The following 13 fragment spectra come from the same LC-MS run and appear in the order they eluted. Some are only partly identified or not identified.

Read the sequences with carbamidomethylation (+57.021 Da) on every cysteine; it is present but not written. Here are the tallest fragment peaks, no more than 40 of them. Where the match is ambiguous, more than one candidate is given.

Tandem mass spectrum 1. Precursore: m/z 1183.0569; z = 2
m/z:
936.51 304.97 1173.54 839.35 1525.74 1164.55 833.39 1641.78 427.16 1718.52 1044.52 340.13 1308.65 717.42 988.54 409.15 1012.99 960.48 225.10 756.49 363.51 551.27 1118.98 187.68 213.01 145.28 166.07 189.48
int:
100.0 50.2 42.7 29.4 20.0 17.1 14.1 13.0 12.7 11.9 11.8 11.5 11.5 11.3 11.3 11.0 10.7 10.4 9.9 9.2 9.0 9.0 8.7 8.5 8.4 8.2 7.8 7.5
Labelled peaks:
* 551.27 = y5
* 1044.52 = y10
* 1525.74 = y14
* 1012.99 = y19²⁺
* 225.10 = b2 +HS
* 340.13 = b3 +D
* 427.16 = b4 +S
* 839.35 = b8
* 833.39 = y8-NH3
* 960.48 = y18-H2O²⁺
* 409.15 = b4-H2O
* 1173.54 = precursor-H2O²⁺
Rank 1: HSDSPTVDHTSRPPVEASTSEK as its M+1 isotope
Match confidence: probable, 90%
Close rivals: n/a
Calculated monoisotopic mass: 2363.0989 Da
Backbone bonds with an ion: 6 of 21
Measured neutral mass: 2364.099 Da (M+1 peak)

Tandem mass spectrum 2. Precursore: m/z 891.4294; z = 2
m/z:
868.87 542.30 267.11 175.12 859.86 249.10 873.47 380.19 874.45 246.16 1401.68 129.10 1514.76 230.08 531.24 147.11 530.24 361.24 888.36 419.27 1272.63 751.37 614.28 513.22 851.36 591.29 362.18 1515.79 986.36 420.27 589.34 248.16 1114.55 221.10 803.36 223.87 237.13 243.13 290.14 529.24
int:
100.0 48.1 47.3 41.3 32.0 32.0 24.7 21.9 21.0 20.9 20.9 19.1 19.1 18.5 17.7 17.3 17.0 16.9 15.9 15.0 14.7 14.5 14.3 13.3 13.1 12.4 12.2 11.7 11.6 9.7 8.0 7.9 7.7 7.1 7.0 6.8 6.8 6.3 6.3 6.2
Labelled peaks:
* 175.12 = y1 +R
* 542.30 = y5
* 1114.55 = y11
* 1272.63 = y13 +SA
* 1401.68 = y14 +E
* 1514.76 = y15 +L
* 267.11 = b2 +EH
* 380.19 = b3 +L
* 249.10 = b2-H2O
* 362.18 = b3-H2O
* 851.36 = b8-NH3
Rank 1: EHLESANSNSGIPAAQR as its M+1 isotope
Match confidence: probable, 90%
Close rivals: n/a
Calculated monoisotopic mass: 1779.8500 Da
Backbone bonds with an ion: 6 of 16
Measured neutral mass: 1780.844 Da (M+1 peak)

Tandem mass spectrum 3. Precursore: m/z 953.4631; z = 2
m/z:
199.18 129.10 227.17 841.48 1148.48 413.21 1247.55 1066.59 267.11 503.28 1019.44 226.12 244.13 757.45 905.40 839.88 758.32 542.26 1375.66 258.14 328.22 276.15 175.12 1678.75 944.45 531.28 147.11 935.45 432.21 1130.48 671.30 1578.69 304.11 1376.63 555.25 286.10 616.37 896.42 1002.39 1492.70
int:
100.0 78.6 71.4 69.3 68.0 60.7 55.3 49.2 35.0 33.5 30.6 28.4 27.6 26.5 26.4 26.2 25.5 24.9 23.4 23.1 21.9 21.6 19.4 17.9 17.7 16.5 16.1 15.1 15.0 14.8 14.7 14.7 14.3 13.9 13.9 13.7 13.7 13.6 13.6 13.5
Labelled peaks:
* 147.11 = y1 +K
* 276.15 = y2 +E
* 413.21 = y3 +H
* 542.26 = y4 +E
* 671.30 = y5 +E
* 758.32 = y6 +S
* 905.40 = y7 +F
* 1019.44 = y8 +N
* 1148.48 = y9 +E
* 1247.55 = y10 +V
* 1375.66 = y11 +K
* 1678.75 = y14 +TSD
* 839.88 = y14²⁺
* 896.42 = y15²⁺ +L
* 227.17 = b2 +LL
* 328.22 = b3 +T
* 757.45 = b7
* 1492.70 = b13
* 129.10 = y1-H2O
* 258.14 = y2-H2O
* 1130.48 = y9-H2O
* 199.18 = a2
* 944.45 = precursor-NH3²⁺
* 244.13 = int DK
* 267.11 = int EH
* 286.10 = int TSD-H2O
* 304.11 = int TSD
* 432.21 = int TSDK
Rank 1: LLTSDKVENFSEEHEK as its M+1 isotope
Match confidence: confident, 99%
Close rivals: n/a
Calculated monoisotopic mass: 1903.9163 Da
Backbone bonds with an ion: 14 of 15
Measured neutral mass: 1904.912 Da (M+1 peak)

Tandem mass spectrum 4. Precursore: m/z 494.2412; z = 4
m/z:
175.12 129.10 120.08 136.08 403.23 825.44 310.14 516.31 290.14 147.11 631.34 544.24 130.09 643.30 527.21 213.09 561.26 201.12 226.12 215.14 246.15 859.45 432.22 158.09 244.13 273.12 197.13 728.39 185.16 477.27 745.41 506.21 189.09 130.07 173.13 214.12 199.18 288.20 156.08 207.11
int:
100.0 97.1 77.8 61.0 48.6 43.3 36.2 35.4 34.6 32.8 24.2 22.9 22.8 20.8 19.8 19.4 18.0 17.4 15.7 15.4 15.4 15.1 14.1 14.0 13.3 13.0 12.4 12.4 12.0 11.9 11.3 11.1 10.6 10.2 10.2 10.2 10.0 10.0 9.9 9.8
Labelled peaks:
* 175.12 = y1 +R
* 290.14 = y2 +D
* 403.23 = y3 +L
* 516.31 = y4 +L
* 631.34 = y5 +D
* 728.39 = y6 +P
* 825.44 = y7 +P
* 244.13 = b2 +KD
* 544.24 = b5 +GEN
* 643.30 = b6 +V
* 158.09 = y1-NH3
* 273.12 = y2-NH3
* 226.12 = b2-H2O
* 527.21 = b5-NH3
* 213.09 = int DP
* 214.12 = int NV
* 310.14 = int DPP
* 506.21 = int MMKD
Rank 1: KDGENVMMKDPPDLLDR as its M+1 isotope
Match confidence: confident, 99%
Close rivals: n/a
Calculated monoisotopic mass: 1971.9394 Da
Backbone bonds with an ion: 10 of 16
Measured neutral mass: 1972.936 Da (M+1 peak)

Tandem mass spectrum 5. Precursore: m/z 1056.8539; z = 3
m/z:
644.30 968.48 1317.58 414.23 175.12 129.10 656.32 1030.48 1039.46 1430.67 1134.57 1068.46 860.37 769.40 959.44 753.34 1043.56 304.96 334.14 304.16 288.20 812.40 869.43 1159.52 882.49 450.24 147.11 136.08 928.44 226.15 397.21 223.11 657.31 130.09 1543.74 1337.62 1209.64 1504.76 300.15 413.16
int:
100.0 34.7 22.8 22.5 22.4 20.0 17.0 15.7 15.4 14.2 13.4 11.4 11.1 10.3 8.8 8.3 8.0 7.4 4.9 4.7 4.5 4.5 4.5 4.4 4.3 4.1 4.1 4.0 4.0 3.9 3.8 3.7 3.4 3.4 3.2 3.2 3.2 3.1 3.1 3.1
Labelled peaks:
* 175.12 = y1 +R
* 304.16 = y2 +E
* 644.30 = y6
* 860.37 = y8 +TD
* 959.44 = y9 +V
* 1030.48 = y10 +A
* 1159.52 = y11 +E
* 1317.58 = y13 +GT
* 1430.67 = y14 +L
* 968.48 = b9
* 812.40 = b15²⁺
* 226.15 = int PK
* 300.15 = int EAV
* 656.32 = int PKETEA
Rank 1: KSPQGQNEVPKETEAILGTEAVTDPGGEER as its M+2 isotope
Match confidence: probable, 90%
Close rivals: n/a
Calculated monoisotopic mass: 3165.5426 Da
Backbone bonds with an ion: 11 of 29
Measured neutral mass: 3167.540 Da (M+2 peak)

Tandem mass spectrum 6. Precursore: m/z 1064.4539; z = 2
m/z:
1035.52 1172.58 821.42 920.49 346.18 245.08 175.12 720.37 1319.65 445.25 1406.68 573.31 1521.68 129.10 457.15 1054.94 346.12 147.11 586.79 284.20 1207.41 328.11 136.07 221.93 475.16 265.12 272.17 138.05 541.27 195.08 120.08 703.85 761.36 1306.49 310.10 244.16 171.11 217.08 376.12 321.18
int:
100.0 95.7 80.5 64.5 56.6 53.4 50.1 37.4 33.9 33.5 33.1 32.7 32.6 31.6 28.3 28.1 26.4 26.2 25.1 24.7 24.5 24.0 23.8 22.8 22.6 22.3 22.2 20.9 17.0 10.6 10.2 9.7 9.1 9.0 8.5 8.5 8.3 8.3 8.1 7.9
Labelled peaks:
* 175.12 = y1 +R
* 346.18 = y3 +GN
* 445.25 = y4 +V
* 573.31 = y5 +Q
* 720.37 = y6 +F
* 821.42 = y7 +T
* 920.49 = y8 +V
* 1035.52 = y9 +D
* 1172.58 = y10 +H
* 586.79 = y10²⁺
* 1319.65 = y11 +F
* 1406.68 = y12 +S
* 703.85 = y12²⁺
* 1521.68 = y13 +D
* 761.36 = y13²⁺
* 346.12 = b3 +ETD
* 475.16 = b4 +E
* 1207.41 = b10
* 1306.49 = b11 +V
* 328.11 = b3-H2O
* 457.15 = b4-H2O
* 1054.94 = precursor-H2O²⁺
* 217.08 = int TD
* 245.08 = int DE
* 376.12 = int DEM
* 120.08 = imm F
Rank 1: ETDEMDSFHDVTFQVGNR as its M+1 isotope
Match confidence: confident, 99%
Close rivals: n/a
Calculated monoisotopic mass: 2125.9011 Da
Backbone bonds with an ion: 14 of 17
Measured neutral mass: 2126.893 Da (M+1 peak)

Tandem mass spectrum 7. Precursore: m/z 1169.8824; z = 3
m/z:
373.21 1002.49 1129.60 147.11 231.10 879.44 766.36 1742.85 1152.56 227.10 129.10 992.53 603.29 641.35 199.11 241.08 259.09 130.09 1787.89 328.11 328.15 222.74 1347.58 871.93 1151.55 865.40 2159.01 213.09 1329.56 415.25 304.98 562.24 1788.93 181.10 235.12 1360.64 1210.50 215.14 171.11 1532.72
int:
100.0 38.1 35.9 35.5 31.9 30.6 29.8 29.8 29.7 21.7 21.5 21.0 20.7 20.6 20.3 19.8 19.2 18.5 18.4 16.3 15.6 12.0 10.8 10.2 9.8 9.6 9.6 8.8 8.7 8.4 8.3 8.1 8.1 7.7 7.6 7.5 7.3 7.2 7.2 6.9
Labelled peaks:
* 147.11 = y1 +K
* 373.21 = y3 +PE
* 603.29 = y5 +TE
* 766.36 = y6 +Y
* 879.44 = y7 +L
* 992.53 = y8 +L
* 1129.60 = y9 +H
* 1742.85 = y15
* 871.93 = y15²⁺
* 2159.01 = y19
* 1360.64 = y24²⁺
* 259.09 = b2 +EE
* 1210.50 = b11
* 1347.58 = b12 +H
* 129.10 = y1-H2O
* 130.09 = y1-NH3
* 241.08 = b2-H2O
* 328.11 = b3-H2O
* 1329.56 = b12-H2O
* 231.10 = a2
* 171.11 = int PT-CO
* 181.10 = int PT-H2O
* 199.11 = int PT
* 227.10 = int EP
* 235.12 = int HP
* 328.15 = int PTE
Rank 1: EESPTELESAHHPFTAPNSSDIHLLYTEPEK as its M+2 isotope
Match confidence: probable, 90%
Close rivals: n/a
Calculated monoisotopic mass: 3504.6321 Da
Backbone bonds with an ion: 12 of 30
Measured neutral mass: 3506.625 Da (M+2 peak)

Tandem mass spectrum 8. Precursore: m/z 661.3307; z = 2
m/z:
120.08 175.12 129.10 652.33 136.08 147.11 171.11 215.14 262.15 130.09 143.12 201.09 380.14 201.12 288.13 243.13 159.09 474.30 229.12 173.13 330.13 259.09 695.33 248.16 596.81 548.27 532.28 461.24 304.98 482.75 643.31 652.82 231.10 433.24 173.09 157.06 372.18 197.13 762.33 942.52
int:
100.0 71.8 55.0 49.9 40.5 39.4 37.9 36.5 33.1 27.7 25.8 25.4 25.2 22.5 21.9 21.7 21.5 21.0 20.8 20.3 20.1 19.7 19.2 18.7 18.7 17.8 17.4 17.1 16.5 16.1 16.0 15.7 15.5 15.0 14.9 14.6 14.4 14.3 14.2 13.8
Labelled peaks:
* 175.12 = y1 +R
* 262.15 = y2 +S
* 474.30 = y4 +LV
* 942.52 = y8
* 596.81 = y10²⁺ +LD[Cation:Na]
* 243.13 = b2 +EL
* 380.14 = b3 +D[Cation:Na]
* 215.14 = a2
* 652.33 = precursor-H2O²⁺
* 652.82 = precursor-NH3²⁺
* 372.18 = int EEL
Rank 1: ELDLPEELVSR with a sodium ion in place of a proton (+21.982 Da); the site is not settled
Match confidence: probable, 90%
Close rivals: n/a
Measured neutral mass: 1320.647 Da

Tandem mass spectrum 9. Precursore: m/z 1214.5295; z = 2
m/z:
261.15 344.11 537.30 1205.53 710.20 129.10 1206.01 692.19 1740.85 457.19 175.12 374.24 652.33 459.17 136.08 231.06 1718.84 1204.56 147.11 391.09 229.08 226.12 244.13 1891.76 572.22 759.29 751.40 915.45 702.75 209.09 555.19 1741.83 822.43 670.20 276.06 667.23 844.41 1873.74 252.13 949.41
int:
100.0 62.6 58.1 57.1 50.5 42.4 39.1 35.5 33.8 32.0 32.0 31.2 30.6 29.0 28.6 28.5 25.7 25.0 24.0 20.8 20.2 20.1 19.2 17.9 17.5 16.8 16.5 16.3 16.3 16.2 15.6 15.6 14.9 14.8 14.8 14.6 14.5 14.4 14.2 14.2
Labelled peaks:
* 147.11 = y1 +K
* 261.15 = y2 +N
* 374.24 = y3 +I
* 537.30 = y4 +Y
* 652.33 = y5 +D
* 751.40 = y6 +V
* 822.43 = y7 +A
* 1718.84 = y16
* 710.20 = b6
* 1891.76 = b18
* 129.10 = y1-H2O
* 244.13 = y2-NH3
* 209.09 = b2-H2O
* 692.19 = b6-H2O
* 1873.74 = b18-H2O
* 1205.53 = precursor-H2O²⁺
* 1206.01 = precursor-NH3²⁺
* 136.08 = imm Y
Rank 1: EPACDDPDTEQAALAAVDYINK, carrying a sodium ion in place of a proton (+21.982 Da) at an undetermined site
Match confidence: possible, 40%
Close rivals: n/a
Measured neutral mass: 2427.044 Da

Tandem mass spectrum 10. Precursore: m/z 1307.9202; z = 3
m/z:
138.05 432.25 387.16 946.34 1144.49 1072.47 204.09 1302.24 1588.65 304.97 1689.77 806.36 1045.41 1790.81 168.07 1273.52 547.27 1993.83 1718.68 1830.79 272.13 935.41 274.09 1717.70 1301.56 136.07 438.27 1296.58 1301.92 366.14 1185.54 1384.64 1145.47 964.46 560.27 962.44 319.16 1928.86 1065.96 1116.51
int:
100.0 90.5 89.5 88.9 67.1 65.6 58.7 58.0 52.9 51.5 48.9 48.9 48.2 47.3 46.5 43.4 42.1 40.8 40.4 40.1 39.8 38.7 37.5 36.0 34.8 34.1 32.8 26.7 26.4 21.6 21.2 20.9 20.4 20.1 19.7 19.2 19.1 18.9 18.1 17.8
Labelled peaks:
* 319.16 = y3 +GDK
* 432.25 = y4 +L
* 547.27 = y5 +D
* 806.36 = y7 +MQ
* 935.41 = y8 +E
* 1072.47 = y9 +H
* 1185.54 = y10 +I
* 1384.64 = y12 +AQ
* 1689.77 = y15 +GTF
* 1790.81 = y16 +T
* 964.46 = y17²⁺ +H
* 272.13 = b2 +RD
* 387.16 = b3 +D
* 946.34 = b8
* 1045.41 = b9 +V
* 1144.49 = b10 +V
* 1273.52 = b11 +E
* 1588.65 = b14 +SLD
* 1717.70 = b15 +E
* 1830.79 = b16 +I
* 1993.83 = b17 +Y
* 1065.96 = b18²⁺ +H
* 1116.51 = b19²⁺ +T
* 1296.58 = y11-NH3
* 1301.56 = precursor-H2O³⁺
* 1301.92 = precursor-NH3³⁺
* 136.07 = imm Y
Rank 1: RDDNNESDVVESLDEIYHTGTFAQIHEMQDLGDK as its M+1 isotope
Match confidence: confident, 99%
Close rivals: n/a
Calculated monoisotopic mass: 3919.7443 Da
Backbone bonds with an ion: 20 of 33
Measured neutral mass: 3920.739 Da (M+1 peak)

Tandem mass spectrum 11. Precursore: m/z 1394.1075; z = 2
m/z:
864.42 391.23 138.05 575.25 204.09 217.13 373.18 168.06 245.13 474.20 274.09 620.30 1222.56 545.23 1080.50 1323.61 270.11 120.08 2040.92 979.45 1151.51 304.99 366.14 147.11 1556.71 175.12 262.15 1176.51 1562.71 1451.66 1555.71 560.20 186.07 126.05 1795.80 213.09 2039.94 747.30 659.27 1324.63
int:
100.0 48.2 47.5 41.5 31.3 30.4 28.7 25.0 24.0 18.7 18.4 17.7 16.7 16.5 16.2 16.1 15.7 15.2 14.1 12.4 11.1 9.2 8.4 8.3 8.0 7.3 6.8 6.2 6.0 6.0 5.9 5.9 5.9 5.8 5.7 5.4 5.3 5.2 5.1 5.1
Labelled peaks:
* 147.11 = y1 +K
* 391.23 = y3 +PF
* 620.30 = y6 +GGD
* 864.42 = y8 +PF
* 979.45 = y9 +D
* 1080.50 = y10 +T
* 1151.51 = y11 +A
* 1222.56 = y12 +A
* 1323.61 = y13 +T
* 1451.66 = y14 +Q
* 1795.80 = y17 +SEQ
* 2039.94 = y19 +PF
* 270.11 = b3 +GDP
* 545.23 = b5 +FQ
* 747.30 = b7 +SD
* 1562.71 = y15-NH3
* 1176.51 = y22-H2O²⁺
* 213.09 = int DP
* 217.13 = int PF-CO
* 245.13 = int PF
* 373.18 = int PFQ
* 474.20 = int PFGGD
* 575.25 = int PFQSD
* 120.08 = imm F
Rank 1: GDPFQSDPFSEQQTAATDPFGGDPFK as its M+1 isotope
Match confidence: confident, 99%
Close rivals: n/a
Calculated monoisotopic mass: 2785.2144 Da
Backbone bonds with an ion: 14 of 25
Measured neutral mass: 2786.200 Da (M+1 peak)

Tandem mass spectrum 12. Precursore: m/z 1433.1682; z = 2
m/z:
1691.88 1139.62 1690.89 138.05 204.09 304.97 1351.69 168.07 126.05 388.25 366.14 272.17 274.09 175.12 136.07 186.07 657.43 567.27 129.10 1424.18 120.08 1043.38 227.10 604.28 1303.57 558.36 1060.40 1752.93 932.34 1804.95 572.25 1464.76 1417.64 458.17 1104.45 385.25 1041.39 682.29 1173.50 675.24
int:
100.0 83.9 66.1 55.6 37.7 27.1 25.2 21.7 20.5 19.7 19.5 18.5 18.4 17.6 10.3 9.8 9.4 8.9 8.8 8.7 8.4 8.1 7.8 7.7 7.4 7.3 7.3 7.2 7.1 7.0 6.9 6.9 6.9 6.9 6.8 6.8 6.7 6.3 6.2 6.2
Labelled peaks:
* 175.12 = y1 +R
* 272.17 = y2 +P
* 385.25 = y3 +L
* 1139.62 = y10
* 1351.69 = y12 +PD
* 1464.76 = y13 +L
* 1690.89 = y15 +PE
* 675.24 = b6
* 932.34 = b8 +QE
* 1060.40 = b9 +Q
* 1173.50 = b10 +I
* 1043.38 = b9-NH3
Rank 1: ATEDEEQEQIPELPDPNLEMGILPR as its M+2 isotope
Match confidence: probable, 85%
Close rivals: n/a
Calculated monoisotopic mass: 2862.3593 Da
Backbone bonds with an ion: 10 of 24
Measured neutral mass: 2864.322 Da (M+2 peak)

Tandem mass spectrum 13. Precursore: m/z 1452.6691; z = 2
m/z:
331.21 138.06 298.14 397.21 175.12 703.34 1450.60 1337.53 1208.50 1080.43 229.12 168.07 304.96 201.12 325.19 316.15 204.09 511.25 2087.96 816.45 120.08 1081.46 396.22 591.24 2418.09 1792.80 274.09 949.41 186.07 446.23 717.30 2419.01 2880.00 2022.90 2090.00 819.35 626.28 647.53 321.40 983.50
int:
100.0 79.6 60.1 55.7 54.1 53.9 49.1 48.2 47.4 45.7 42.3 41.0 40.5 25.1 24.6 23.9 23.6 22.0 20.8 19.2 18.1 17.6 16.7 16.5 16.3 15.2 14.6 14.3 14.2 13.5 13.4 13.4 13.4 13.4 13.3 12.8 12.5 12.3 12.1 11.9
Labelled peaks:
* 175.12 = y1 +R
* 331.21 = y3 +GV
* 446.23 = y4 +D
* 703.34 = y6 +QE
* 949.41 = y8 +MD
* 1080.43 = y9 +M
* 1208.50 = y10 +Q
* 1337.53 = y11 +E
* 1450.60 = y12 +L
* 1792.80 = y15 +QTL
* 2022.90 = y17 +DD
* 2418.09 = y21
* 229.12 = b2 +DI
* 316.15 = b3 +S
* 298.14 = b3-H2O
* 397.21 = b4-H2O
* 201.12 = a2
* 325.19 = int PLN
* 396.22 = int APLN
* 626.28 = int PLNADD
Rank 1: DISVAPLNADDQTLLEQMMDQEDGVR as its M+1 isotope
Match confidence: confident, 99%
Close rivals: n/a
Calculated monoisotopic mass: 2902.3325 Da
Backbone bonds with an ion: 14 of 25
Measured neutral mass: 2903.324 Da (M+1 peak)

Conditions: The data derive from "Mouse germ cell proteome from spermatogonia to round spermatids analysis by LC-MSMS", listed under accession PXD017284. Biological source: Mus musculus. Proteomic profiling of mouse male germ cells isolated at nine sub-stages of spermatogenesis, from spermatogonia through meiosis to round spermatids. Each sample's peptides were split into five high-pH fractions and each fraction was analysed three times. Experimental condition: material: male germ cells; fraction: fraction 1. Cleavage enzyme: trypsin. Instrument = Q Exactive HF; fragmentation = HCD.